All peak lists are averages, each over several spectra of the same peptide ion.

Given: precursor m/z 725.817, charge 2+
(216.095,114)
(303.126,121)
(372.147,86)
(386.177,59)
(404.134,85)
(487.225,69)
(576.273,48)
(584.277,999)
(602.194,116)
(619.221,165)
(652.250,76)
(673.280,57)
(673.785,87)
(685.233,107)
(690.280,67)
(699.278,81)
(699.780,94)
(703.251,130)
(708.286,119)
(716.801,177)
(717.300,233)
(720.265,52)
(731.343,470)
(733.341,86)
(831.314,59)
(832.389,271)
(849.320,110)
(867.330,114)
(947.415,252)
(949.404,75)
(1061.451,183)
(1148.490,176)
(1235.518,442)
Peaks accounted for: 584.277 [y5], 731.343 [y6], 1235.518 [y11], 832.389 [y7], 947.415 [y8], 717.300 [p-18^2+i], 1061.451 [y9], 716.801 [p-18^2], 1148.490 [y10], 619.221 [b6], 303.126 [b3], 602.194 [b6-17], 867.330 [b8], 216.095 [b2], 849.320 [b8-18], 673.785 [y12-18^2+i], 372.147 [b4-18], 404.134 [int SSND], 487.225 [y4], 386.177 [y3], 673.280 [y12-18^2], 720.265 [b7]
Matches:
* SQSSNDTFPTVMH - 99%
Chemical formula: C60H91N17O23S | Monoisotopic mass: 1449.6194 Da | Matched intensity: 82% | Stretches of unproven order: S1-Q2, V11-H13

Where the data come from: The sample under study is from Zea mays. Tandem mass spectra were obtained by CID.